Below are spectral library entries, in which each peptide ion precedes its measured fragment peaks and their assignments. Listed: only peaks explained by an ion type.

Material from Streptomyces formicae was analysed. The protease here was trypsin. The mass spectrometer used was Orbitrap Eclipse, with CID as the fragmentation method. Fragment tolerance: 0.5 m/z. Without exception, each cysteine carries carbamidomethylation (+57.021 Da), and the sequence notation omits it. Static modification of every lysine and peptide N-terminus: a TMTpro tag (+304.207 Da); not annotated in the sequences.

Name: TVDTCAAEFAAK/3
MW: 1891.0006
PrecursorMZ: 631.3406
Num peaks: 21
451.4 727 y1
452.3 79 y1 M+1
504.4 29 y2-H2O
512.2 139 b7++
522.4 594 y2
523.4 70 y2 M+1
576.4 29 y3-NH3
576.8 313 b8++
593.4 194 y3
594.5 27 y3 M+1
602.4 21 b3-H2O
650.3 350 b9++
685.8 999 b10++
721.3 688 b11++
740.5 70 y4
741.5 20 y4 M+1
952.5 35 b6
953.4 23 b6 M+1
1023.5 23 b7
1152.5 54 b8
1153.6 16 b8 M+1
Estimated confidence: 0.99

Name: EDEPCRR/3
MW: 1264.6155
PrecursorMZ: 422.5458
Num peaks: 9
175.1 21 y1
294.6 344 y4++
350.2 148 y5-H2O++
359.1 999 y5++
434.3 54 b1
549.3 554 b2
550.3 85 b2 M+1
678.3 120 b3
679.4 27 b3 M+1
Estimated confidence: 0.99

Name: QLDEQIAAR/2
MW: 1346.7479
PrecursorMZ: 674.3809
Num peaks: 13
433.3 279 b1
546.3 116 b2
558.3 285 y5
661.4 844 b3
665.3 233 parent-H2O++
687.4 999 y6
790.5 265 b4
802.4 128 y7
915.5 351 y8
918.5 335 b5
1031.5 250 b6
1102.6 175 b7
1173.7 324 b8
Estimated confidence: 0.99

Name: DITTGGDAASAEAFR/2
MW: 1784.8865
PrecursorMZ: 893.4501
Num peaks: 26
393.2 91 y3
420.3 573 b1
533.3 185 b2
616.3 67 b3-H2O
634.5 247 b3
635.5 76 b3 M+1
735.3 107 b4
805.3 102 y8-NH3
822.3 999 y8
823.3 71 y8 M+1
849.3 91 b6
884.4 291 parent-H2O++
964.5 776 b7
994.3 79 y10
1035.5 159 b8
1051.5 284 y11
1106.4 95 b9
1152.5 443 y12
1193.5 148 b10
1253.5 569 y13
1254.7 90 y13 M+1
1264.6 119 b11
1366.7 669 y14
1367.6 190 y14 M+1
1393.7 144 b12
1464.8 78 b13
Estimated confidence: 0.99